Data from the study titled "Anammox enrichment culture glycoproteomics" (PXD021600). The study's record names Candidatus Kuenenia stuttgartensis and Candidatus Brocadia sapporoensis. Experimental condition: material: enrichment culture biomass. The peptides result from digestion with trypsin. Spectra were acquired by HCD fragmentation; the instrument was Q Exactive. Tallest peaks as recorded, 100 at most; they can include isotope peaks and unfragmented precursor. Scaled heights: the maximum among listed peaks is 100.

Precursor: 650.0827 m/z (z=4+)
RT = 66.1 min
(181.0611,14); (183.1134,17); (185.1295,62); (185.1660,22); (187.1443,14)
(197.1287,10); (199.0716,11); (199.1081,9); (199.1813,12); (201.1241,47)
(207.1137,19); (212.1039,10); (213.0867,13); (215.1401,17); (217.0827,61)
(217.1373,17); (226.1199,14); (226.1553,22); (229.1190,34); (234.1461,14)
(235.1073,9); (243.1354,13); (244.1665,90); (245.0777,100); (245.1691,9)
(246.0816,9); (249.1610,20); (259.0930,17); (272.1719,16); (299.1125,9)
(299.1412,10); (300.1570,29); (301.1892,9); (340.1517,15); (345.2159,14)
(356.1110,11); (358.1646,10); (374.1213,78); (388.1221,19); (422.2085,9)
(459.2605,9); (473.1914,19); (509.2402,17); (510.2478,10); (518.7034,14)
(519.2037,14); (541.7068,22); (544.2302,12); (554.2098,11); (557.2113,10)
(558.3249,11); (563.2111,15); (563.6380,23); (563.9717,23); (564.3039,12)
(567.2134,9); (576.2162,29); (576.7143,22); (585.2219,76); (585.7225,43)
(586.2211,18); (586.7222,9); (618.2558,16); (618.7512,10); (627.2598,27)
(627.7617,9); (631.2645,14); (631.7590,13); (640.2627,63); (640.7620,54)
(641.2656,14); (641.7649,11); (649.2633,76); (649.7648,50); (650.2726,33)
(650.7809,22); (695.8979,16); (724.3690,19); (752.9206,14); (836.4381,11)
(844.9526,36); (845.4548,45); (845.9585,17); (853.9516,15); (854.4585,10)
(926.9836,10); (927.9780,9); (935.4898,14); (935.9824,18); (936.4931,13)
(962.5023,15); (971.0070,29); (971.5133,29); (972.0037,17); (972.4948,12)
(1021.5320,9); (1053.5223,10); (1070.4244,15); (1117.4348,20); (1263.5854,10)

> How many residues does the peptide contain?
Number of residues: 22.

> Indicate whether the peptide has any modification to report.
Modified: yes (oxidation on W9).

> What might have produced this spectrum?
ALDEEVAYW(+15.99)NHSERPLIVNTPK (fairly confident)

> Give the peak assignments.
b2: 185.1295
y2-H2O: 226.1553
y2: 244.1665
y2 13C: 245.1691
b3: 300.1570
internal-LDE-H2O: 340.1517
y3: 345.2159
internal-DEE-H2O: 356.1110
internal-LDE: 358.1646
internal-DEE: 374.1213
y4: 459.2605
internal-DEEV: 473.1914
internal-HSER: 510.2478
y5: 558.3249
y12²⁺: 695.8979
y13²⁺: 752.9206
y14-H2O²⁺: 844.9526
y14-H2O²⁺ 13C: 845.4548
y14-H2O²⁺ 13C2: 845.9585
y14²⁺: 853.9516
y14²⁺ 13C: 854.4585
y15-NH3²⁺: 926.9836
y15²⁺: 935.4898
y16-NH3²⁺: 962.5023
y16²⁺: 971.0070
y16²⁺ 13C: 971.5133

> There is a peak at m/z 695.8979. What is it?
The ion y12²⁺ gives the peak at m/z 695.8979; it corresponds to the last 12 residues (HSERPLIVNTPK), charge 2+.

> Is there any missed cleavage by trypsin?
None.

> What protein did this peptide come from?
Nitrite oxidoreductase subunit A (narG, Q1PZD8, Kuenenia stuttgartiensis), residues 609 to 630.